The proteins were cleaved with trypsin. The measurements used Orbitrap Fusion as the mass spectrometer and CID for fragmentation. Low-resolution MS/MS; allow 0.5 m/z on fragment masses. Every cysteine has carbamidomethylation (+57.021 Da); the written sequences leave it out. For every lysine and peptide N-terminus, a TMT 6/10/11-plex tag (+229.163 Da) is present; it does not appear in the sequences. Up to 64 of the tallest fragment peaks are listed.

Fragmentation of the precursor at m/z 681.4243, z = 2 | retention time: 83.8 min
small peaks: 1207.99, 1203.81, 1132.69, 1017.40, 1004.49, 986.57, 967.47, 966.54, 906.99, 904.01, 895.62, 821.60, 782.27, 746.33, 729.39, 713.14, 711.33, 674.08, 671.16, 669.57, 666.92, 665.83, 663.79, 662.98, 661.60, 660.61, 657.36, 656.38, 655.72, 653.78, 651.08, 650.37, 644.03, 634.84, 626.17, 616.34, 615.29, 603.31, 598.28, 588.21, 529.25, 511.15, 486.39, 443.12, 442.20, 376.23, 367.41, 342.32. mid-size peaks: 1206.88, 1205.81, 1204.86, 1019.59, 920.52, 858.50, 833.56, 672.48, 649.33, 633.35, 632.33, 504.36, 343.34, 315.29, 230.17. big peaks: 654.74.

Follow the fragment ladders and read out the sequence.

The uncharged mass of the precursor at m/z 681.4243 (2+) is 1360.834 Da.

Beginning at water plus a proton (19.018), read the y ions from the C-terminus:
y1 376.23: +357.21 = K(+229.16)
y2 504.36: +128.13 = Q
y4 746.33: +241.97 = a gap that may be E + L/I, or N + Q (this step gives no order)
y5 833.56: +87.23 = S
y6 920.52: +86.96 = S
y7 1019.59: +99.07 = V
Between the last y ion and the whole peptide (MH+): 342.25 = L/I with the terminal +229.16

In the b series, reading runs from the N-terminus and begins at a proton (1.007):
b1 343.34: +342.33 = L/I with the terminal +229.16
b2 442.20: +98.86 = V
b3 529.25: +87.05 = S
b? 858.50: +329.25 = an open gap
b? 986.57: +128.07 = Q
Gap between the last b ion and the whole peptide (MH+, less water): 357.26 = K(+229.16)

Partial sequence: LVSS<241.97>QK. Each L may be isoleucine.

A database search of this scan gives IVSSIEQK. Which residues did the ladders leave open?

IE weighs 242.127, for the gap of 241.97.
Peptide mass: 1360.833 Da (calculated).

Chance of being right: 0.99
Assignments: 376.23: y1, 504.36: y2, 746.33: y4, 833.56: y5, 920.52: y6, 1019.59: y7, 343.34: b1, 442.20: b2, 529.25: b3, 858.50: b6, 986.57: b7, 615.29: y3-H2O, 711.33: b5-H2O, 315.29: a1, 672.48: prec-H2O++, 443.12: b2 13C